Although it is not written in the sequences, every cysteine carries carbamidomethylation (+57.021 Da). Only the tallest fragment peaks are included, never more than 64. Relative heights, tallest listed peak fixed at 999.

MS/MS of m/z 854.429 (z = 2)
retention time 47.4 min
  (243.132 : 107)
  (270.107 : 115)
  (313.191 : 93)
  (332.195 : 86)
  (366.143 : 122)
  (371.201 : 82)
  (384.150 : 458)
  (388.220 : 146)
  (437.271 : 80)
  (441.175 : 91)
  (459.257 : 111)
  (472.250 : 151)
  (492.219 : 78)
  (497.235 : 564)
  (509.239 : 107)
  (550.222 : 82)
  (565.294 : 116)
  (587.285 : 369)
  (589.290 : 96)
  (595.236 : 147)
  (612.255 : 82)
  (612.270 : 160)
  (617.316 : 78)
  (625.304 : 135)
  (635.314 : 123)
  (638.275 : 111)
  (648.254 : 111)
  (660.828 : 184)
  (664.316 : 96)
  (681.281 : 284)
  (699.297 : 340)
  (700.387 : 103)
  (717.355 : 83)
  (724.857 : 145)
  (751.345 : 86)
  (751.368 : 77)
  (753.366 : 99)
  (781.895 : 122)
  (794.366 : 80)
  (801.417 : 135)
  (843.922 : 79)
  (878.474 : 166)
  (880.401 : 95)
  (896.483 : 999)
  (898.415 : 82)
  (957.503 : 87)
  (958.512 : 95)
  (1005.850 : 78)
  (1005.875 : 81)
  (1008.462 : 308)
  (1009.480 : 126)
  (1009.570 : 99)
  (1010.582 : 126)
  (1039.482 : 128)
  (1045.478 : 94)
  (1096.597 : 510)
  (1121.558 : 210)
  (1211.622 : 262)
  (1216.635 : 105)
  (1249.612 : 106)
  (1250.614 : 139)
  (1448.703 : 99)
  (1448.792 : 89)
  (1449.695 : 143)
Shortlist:
1. LHEEEIQELQAQIQ - 99%
Chemical formula: C73H118N20O27
Explained intensity: 23%
Backbone bonds with an ion: 8 of 13
Source protein: Vimentin (VIM, P08670)
Taxon: Homo sapiens
Measured neutral mass: 1706.843 Da
Specificity: one end was not made by the enzyme
Residues whose order the peaks leave open: L1-E4, Q7-E8, I13-Q14
Assignments: 243.132 [y2-NH3] | 388.220 [y3] | 459.257 [y4] | 509.239 [b4] | 625.304 [b10²⁺] | 638.275 [b5] | 660.828 [b11²⁺] | 724.857 [b12²⁺] | 751.368 [b6] | 957.503 [y8] | 958.512 [y8 M+1] | 1008.462 [b8] | 1121.558 [b9] | 1249.612 [b10] | 1250.614 [b10 M+1] | 1448.703 [b12] | 1449.695 [b12 M+1]

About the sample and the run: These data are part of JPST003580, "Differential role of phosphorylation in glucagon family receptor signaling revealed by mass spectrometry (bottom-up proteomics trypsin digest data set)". Species of origin: Homo sapiens. Sample conditions: strain: FreeStyle 293-F; material: cells; treatment: glucagon (1-29); dose: 1 µM; time: 10 min. Digestion of the proteins employed trypsin.